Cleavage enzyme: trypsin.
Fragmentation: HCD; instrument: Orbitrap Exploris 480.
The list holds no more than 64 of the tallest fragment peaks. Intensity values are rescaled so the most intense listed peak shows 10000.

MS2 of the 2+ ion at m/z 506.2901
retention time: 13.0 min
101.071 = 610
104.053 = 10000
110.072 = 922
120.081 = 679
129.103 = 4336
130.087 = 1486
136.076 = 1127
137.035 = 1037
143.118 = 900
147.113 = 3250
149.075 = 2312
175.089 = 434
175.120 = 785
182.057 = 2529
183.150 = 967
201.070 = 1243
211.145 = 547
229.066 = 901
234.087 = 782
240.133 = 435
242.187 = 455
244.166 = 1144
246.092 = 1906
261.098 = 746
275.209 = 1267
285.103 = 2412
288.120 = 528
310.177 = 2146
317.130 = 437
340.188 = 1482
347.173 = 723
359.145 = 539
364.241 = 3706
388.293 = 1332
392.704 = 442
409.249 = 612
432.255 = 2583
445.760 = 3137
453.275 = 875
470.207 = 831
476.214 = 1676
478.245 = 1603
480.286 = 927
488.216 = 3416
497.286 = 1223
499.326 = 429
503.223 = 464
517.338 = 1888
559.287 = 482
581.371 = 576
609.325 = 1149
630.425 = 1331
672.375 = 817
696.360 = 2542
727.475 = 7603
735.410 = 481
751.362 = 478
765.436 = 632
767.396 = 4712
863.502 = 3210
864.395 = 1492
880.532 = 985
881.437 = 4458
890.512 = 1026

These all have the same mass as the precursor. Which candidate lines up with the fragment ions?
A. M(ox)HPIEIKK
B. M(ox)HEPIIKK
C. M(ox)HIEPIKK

M(ox)HPIEIKK, option A.

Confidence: 99%
Marked peaks:
- y1, 147.113
- y2, 275.209
- y3, 388.293
- y4, 517.338
- y5, 630.425
- y6, 727.475
- y6 2+, 364.241
- b2, 285.103
- y1-H2O, 129.103
- y1-NH3, 130.087
- y4-H2O, 499.326
- p-H2O 2+, 497.286
- internal-PIE, 340.188
- internal-PIEI, 453.275
- internal-PIEIK, 581.371
- imm. M, 104.053
- imm. H, 110.072
Looks chimeric with: MNASEAVYK, charge 2, m/z 506.74; its peaks: b2 246.092, y2 310.177, b3 317.130, y3 409.249, y4 480.286, y5 609.325, y6 696.360, y7 767.396, y8 881.437